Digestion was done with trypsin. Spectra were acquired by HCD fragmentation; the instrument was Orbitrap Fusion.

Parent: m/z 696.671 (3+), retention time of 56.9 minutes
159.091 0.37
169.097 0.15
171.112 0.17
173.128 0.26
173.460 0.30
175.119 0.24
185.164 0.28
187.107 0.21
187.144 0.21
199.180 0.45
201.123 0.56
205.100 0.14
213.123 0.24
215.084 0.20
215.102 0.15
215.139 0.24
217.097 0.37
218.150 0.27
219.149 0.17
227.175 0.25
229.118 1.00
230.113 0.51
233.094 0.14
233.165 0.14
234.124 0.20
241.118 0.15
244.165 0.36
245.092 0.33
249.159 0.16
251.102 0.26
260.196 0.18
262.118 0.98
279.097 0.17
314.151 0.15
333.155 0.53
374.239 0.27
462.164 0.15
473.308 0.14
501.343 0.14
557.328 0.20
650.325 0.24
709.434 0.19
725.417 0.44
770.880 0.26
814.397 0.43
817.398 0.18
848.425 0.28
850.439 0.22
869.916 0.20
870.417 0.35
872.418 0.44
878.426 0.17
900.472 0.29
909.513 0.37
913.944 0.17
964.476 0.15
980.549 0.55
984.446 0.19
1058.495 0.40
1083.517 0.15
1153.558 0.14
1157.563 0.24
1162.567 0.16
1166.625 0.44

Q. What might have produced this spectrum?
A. FNAQSGDMAWAAEHVVGVAK
Reliability: near certain

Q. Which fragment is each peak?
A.
218.150 → y2
374.239 → y4
473.308 → y5
709.434 → y7
909.513 → y9
980.549 → y10
1166.625 → y11
770.880 → y15²⁺
814.397 → y16²⁺
878.426 → y17²⁺
913.944 → y18²⁺
262.118 → b2
333.155 → b3
201.123 → y2-NH3
869.916 → y17-NH3²⁺
245.092 → b2-NH3
234.124 → a2
159.091 → imm. W
870.417 → y17-NH3²⁺ iso1